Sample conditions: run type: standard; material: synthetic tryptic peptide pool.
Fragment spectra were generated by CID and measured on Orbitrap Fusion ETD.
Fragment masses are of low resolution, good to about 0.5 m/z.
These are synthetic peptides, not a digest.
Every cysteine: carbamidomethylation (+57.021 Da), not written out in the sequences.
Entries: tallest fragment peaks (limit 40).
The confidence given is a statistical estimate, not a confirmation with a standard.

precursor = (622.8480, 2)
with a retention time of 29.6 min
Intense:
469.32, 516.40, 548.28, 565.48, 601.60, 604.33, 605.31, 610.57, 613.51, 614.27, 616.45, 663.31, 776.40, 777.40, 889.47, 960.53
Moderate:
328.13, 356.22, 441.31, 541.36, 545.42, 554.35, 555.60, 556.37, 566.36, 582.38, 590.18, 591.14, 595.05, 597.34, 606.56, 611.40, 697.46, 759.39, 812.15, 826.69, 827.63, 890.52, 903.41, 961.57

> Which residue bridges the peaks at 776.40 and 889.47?
The residue mass of leucine or isoleucine (L/I) is 113.08, which matches the gap of 113.07.

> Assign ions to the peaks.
[(548.28, "y5+"), (663.31, "y6+ +D"), (776.40, "y7+ +L"), (889.47, "y8+ +I"), (960.53, "y9+ +A"), (516.40, "y10++ +A"), (356.22, "b4+"), (469.32, "b5+ +I"), (582.38, "b6+ +L"), (697.46, "b7+ +D"), (759.39, "y7-NH3+"), (328.13, "a4+"), (441.31, "a5+"), (554.35, "a6+"), (613.51, "precursor-H2O++"), (777.40, "y7+ 13C"), (890.52, "y8+ 13C"), (961.57, "y9+ 13C")]

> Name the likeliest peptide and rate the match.
VNAAILDESGKK - secure